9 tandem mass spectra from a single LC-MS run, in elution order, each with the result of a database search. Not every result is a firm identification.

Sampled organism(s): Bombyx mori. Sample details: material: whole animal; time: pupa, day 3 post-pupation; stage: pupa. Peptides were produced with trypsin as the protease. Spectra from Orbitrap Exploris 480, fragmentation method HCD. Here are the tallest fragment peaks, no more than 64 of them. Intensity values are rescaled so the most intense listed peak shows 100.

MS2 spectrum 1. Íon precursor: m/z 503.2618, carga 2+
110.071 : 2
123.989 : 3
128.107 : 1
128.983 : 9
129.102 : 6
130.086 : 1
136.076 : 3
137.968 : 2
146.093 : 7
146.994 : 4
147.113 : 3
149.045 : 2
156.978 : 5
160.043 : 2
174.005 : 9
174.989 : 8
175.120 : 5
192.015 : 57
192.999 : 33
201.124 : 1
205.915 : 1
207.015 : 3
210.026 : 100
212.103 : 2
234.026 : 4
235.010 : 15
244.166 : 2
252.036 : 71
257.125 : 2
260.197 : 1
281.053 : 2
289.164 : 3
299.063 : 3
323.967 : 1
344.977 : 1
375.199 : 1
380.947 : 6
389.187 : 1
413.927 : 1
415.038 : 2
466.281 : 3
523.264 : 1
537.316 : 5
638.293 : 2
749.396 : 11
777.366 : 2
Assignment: [Carbamidomethyl]-AQPDAPPPR (low, 40%)
Explained peaks: 175.120 y1, 257.125 b2, 375.199 y7 2+, 466.281 y4, 537.316 y5, 749.396 y7

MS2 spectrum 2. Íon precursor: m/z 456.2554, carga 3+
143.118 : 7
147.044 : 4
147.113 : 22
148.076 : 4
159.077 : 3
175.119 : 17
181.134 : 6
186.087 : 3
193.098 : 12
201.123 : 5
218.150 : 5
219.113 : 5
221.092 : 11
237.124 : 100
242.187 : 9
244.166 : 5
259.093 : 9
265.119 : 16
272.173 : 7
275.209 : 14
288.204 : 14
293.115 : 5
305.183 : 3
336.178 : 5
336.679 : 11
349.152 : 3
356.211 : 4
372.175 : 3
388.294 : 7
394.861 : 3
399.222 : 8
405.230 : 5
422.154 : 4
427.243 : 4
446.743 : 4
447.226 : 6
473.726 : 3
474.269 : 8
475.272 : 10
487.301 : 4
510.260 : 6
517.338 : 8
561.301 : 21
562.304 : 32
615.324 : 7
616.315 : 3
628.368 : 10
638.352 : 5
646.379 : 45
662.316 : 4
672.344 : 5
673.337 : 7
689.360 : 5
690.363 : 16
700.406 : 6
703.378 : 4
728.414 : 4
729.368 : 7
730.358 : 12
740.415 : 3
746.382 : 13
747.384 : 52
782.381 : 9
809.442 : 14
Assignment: RGAAASTIKYEAK isolated at M+1 (medium, 75%)
Explained peaks: 147.113 y1, 201.123 y2-NH3, 218.150 y2, 427.243 b5, 510.260 y4, 615.324 b7, 638.352 y5, 728.414 b8

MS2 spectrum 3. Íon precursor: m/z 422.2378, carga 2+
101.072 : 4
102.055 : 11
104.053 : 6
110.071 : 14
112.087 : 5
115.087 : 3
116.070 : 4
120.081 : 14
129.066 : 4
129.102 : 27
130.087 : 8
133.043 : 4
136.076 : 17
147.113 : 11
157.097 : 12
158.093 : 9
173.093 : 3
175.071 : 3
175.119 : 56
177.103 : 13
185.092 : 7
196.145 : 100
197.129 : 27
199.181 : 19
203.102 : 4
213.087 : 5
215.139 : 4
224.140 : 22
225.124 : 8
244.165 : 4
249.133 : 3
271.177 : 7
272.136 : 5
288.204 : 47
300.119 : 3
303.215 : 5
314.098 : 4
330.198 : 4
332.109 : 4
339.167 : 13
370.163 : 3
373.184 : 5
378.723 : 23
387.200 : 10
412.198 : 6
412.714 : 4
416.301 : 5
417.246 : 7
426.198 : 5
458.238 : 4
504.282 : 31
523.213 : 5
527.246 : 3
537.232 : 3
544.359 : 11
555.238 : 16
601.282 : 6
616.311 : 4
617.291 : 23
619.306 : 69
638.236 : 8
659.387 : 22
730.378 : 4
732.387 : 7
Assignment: SPDQIKR (high, 99%)
Explained peaks: 101.072 imm(Q), 112.087 imm(R-NH3), 157.097 a2, 158.093 y1-NH3, 175.119 y1, 185.092 b2, 300.119 b3, 303.215 y2, 330.198 y5 2+, 378.723 y6 2+, 416.301 y3, 544.359 y4, 659.387 y5

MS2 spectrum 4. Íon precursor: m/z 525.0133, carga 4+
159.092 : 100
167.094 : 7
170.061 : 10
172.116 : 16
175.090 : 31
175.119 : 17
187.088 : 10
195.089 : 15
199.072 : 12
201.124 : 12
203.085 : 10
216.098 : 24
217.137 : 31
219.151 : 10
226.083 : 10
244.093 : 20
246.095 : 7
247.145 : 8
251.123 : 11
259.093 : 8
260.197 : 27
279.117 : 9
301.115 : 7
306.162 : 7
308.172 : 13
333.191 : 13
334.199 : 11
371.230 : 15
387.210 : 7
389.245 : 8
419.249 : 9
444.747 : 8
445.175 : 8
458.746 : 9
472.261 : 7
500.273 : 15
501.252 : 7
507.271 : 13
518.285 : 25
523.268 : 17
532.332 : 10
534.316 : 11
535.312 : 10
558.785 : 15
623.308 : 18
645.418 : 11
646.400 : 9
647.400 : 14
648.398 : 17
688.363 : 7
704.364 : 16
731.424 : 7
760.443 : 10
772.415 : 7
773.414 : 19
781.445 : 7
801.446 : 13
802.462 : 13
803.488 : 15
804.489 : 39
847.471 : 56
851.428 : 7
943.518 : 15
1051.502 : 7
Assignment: MIGHLINHEAEFWEELK isolated at M+1 (high, 99%)
Explained peaks: 159.092 imm(W), 217.137 a2, 260.197 y2, 306.162 b8 3+, 308.172 int(IGH), 333.191 b6 2+, 371.230 y3-H2O, 389.245 y3, 445.175 int(WEE), 458.746 b8 2+, 500.273 y4-H2O, 501.252 y4-NH3, 518.285 y4, 523.268 b9 2+, 558.785 b10 2+, 623.308 b11 2+, 704.364 y5, 851.428 y6, 1051.502 y8

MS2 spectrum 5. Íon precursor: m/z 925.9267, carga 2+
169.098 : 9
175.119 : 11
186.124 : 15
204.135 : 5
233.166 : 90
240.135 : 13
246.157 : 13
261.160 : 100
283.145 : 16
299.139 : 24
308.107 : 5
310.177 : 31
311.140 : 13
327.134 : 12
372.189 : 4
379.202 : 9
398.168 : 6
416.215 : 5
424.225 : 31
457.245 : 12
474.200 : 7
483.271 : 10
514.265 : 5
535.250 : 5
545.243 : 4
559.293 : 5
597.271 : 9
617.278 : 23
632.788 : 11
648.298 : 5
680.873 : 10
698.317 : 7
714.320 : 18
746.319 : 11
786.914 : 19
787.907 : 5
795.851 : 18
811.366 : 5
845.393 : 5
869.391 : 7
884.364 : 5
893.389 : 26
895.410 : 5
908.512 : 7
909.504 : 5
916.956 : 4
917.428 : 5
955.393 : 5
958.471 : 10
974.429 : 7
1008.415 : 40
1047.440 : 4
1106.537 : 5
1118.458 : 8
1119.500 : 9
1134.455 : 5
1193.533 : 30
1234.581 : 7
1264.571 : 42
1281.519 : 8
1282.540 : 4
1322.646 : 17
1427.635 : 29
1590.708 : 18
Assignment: LFYYAK[Carbamidomethyl]DFEC[Carbamidomethyl]FYK (medium, 75%)
Explained peaks: 233.166 a2, 261.160 b2, 283.145 int(FY-CO), 299.139 int(YY-CO), 308.107 int(C[Carbamidomethyl]F), 310.177 y2, 311.140 int(FY), 327.134 int(YY), 372.189 int(AK[Carbamidomethyl]D), 424.225 b3, 457.245 y3, 474.200 int(FYY), 535.250 int(YAK[Carbamidomethyl]D), 545.243 int(FYYA), 597.271 y8 2+, 617.278 y4, 632.788 y9 2+, 714.320 y10 2+, 746.319 y5, 795.851 y11 2+, 869.391 y12 2+, 893.389 y6, 958.471 b7, 1008.415 y7, 1193.533 y8, 1234.581 b9, 1264.571 y9, 1427.635 y10, 1590.708 y11

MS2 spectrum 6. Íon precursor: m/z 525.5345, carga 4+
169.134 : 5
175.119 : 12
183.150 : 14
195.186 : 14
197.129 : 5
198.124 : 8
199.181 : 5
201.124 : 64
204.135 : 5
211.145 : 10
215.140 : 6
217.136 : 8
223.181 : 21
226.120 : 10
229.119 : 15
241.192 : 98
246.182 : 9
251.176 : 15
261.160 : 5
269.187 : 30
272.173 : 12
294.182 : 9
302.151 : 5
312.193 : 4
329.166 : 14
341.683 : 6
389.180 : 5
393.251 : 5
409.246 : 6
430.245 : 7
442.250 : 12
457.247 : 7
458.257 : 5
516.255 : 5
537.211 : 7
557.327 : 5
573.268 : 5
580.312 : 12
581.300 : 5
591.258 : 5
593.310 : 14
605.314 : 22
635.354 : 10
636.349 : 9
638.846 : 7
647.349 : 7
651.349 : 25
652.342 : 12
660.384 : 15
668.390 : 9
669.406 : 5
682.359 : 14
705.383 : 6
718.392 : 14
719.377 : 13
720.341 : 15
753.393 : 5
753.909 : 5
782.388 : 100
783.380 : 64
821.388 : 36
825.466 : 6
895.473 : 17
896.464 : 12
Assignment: KPFGYPFDRPVLPQYFK (fairly high, 85%)
Explained peaks: 294.182 y2, 341.683 y5 2+, 430.245 b4, 457.247 y3, 593.310 b5, 682.359 y5, 705.383 y11 2+, 753.909 y12 2+

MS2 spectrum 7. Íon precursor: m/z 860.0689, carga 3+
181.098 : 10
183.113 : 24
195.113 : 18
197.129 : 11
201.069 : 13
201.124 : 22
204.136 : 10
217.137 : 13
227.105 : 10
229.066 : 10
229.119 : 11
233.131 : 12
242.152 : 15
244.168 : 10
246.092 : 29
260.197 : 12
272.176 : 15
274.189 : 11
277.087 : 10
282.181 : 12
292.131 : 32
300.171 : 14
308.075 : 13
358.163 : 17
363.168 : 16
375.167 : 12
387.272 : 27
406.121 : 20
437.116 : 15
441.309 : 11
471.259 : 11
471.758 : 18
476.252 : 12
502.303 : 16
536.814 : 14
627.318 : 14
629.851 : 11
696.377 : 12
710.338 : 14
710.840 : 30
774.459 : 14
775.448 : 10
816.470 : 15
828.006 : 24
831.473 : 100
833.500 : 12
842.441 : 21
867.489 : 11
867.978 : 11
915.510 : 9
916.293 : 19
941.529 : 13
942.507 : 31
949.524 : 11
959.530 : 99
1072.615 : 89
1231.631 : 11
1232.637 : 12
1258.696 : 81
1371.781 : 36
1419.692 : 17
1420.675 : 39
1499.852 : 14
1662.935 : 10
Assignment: MNC[Carbamidomethyl]M[Oxidation]EYAYQLWLQGSK[Carbamidomethyl]DIVR (medium, 75%)
Explained peaks: 201.124 int(DI-CO), 229.066 b2-NH3, 229.119 int(DI), 242.152 int(QL), 246.092 b2, 272.176 int(LW-CO), 274.189 y2, 277.087 int(M[Oxidation]E), 292.131 int(YQ), 300.171 int(LW), 308.075 int(C[Carbamidomethyl]M[Oxidation]), 363.168 int(AYQ), 387.272 y3, 406.121 b3, 437.116 int(C[Carbamidomethyl]M[Oxidation]E), 471.259 y8-H2O 2+, 471.758 y8-NH3 2+, 476.252 int(AYQL), 502.303 y4, 536.814 y9 2+, 629.851 y10 2+, 774.459 y6, 831.473 y7, 916.293 b7, 941.529 y8-H2O, 942.507 y8-NH3, 959.530 y8, 1072.615 y9, 1258.696 y10, 1371.781 y11, 1499.852 y12

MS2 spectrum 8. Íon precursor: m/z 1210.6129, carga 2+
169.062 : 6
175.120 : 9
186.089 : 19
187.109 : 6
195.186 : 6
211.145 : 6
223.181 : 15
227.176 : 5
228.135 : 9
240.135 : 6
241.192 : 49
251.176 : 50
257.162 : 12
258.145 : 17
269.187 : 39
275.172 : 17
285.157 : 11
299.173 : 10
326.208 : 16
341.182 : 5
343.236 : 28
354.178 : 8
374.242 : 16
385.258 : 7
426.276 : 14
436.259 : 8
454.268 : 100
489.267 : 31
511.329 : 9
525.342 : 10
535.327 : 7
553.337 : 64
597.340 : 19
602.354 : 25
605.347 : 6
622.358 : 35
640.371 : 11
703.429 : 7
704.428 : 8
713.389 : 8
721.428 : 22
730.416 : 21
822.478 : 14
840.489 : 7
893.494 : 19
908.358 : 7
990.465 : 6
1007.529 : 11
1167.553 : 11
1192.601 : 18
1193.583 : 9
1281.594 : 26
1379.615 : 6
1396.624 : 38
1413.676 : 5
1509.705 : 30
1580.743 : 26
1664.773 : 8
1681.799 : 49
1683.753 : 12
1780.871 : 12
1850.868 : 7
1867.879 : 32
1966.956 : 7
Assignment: [Acetyl]-LLGQVSVTALDNC[Carbamidomethyl]NYQLDVQK (medium, 75%)
Explained peaks: 186.089 int(GQ), 187.109 int(VS), 228.135 int(QV), 241.192 a2, 251.176 b2-H2O, 257.162 y2-H2O, 258.145 y2-NH3, 269.187 b2, 275.172 y2, 285.157 int(GQV), 299.173 int(LGQ), 326.208 b3, 374.242 y3, 426.276 a4, 436.259 b4-H2O, 454.268 b4, 489.267 y4, 525.342 a5, 535.327 b5-H2O, 553.337 b5, 602.354 y5, 622.358 b6-H2O, 640.371 b6, 713.389 y6-NH3, 721.428 b7-H2O, 730.416 y6, 822.478 b8-H2O, 840.489 b8, 1007.529 y8, 1167.553 y9, 1281.594 y10, 1396.624 y11, 1509.705 y12, 1580.743 y13, 1664.773 y14-NH3, 1681.799 y14, 1780.871 y15, 1850.868 y16-NH3, 1867.879 y16, 1966.956 y17

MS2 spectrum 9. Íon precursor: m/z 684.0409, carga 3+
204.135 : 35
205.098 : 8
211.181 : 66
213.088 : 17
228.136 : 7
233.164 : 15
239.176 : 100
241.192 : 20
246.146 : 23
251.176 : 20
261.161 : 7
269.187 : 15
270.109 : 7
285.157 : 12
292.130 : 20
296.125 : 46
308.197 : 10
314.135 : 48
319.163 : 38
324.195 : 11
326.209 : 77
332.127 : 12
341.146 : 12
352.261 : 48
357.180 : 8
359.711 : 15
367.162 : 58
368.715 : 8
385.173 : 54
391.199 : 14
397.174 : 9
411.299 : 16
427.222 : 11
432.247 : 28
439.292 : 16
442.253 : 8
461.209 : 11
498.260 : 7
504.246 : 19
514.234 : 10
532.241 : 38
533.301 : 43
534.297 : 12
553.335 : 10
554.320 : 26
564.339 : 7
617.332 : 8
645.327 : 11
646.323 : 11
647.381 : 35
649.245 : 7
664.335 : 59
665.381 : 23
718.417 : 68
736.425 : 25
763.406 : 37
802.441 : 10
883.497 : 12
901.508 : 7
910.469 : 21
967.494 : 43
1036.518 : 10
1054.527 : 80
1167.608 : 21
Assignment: [Delta:H(2)C(2)]-VLLPDTAFISGFVMTLDGK (fairly high, 85%)
Explained peaks: 204.135 y2, 205.098 int(GF), 211.181 a2, 213.088 int(PD), 233.164 int(FI-CO), 239.176 b2, 261.161 int(FI), 292.130 int(SGF), 296.125 int(PDT-H2O), 314.135 int(PDT), 319.163 y3, 352.261 b3, 385.173 int(PDTA), 391.199 int(SGFV), 427.222 int(LPDT), 432.247 y4, 461.209 int(MTLD), 532.241 int(PDTAF), 533.301 y5, 564.339 b5, 645.327 int(PDTAFI), 646.323 y6-H2O, 647.381 b6-H2O, 664.335 y6, 665.381 b6, 718.417 b7-H2O, 736.425 b7, 763.406 y7, 883.497 b8, 910.469 y8, 967.494 y9, 1036.518 y10-H2O, 1054.527 y10, 1167.608 y11